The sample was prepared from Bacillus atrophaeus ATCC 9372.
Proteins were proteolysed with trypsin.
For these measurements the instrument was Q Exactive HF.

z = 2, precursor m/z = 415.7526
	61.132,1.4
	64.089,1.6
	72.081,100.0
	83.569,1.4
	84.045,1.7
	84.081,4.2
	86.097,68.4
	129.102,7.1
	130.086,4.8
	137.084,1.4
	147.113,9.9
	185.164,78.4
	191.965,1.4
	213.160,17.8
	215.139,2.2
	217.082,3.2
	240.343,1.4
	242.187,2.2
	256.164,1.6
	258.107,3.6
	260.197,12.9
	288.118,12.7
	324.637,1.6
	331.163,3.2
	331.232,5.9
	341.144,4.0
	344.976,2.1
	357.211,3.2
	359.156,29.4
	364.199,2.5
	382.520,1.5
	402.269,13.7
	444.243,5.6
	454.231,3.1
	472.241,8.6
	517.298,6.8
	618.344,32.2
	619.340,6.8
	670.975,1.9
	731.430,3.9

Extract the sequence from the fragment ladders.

In neutral form, the 2+ precursor at m/z 415.7526 has a mass of 829.491 Da.

y series (read from the C-terminus; start 19.018, water plus a proton):
y1 147.113: +128.095 = K
y2 260.197: +113.084 = L/I
y3 331.232: +71.035 = A
y4 402.269: +71.037 = A
y5 517.298: +115.029 = D
y6 618.344: +101.046 = T
y7 731.430: +113.086 = L/I
Last y ion to MH+: 99.07 = V

The matched peptide is VLTDAAIK, calculated mass 829.491 Da. The ladders do not distinguish L from I.

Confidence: high
Identified fragments:
147.113 y1 +K
260.197 y2 +I
331.232 y3 +A
402.269 y4 +A
517.298 y5 +D
618.344 y6 +T
731.430 y7 +L
213.160 b2 +VL
129.102 y1-H2O
130.086 y1-NH3
242.187 y2-H2O
357.211 y7-H2O(2+)
185.164 a2
215.139 int. LT
217.082 int. TD
256.164 int. AAI
258.107 int. DAA
288.118 int. TDA
359.156 int. TDAA
72.081 immonium V
84.081 immonium K-NH3
86.097 immonium L/I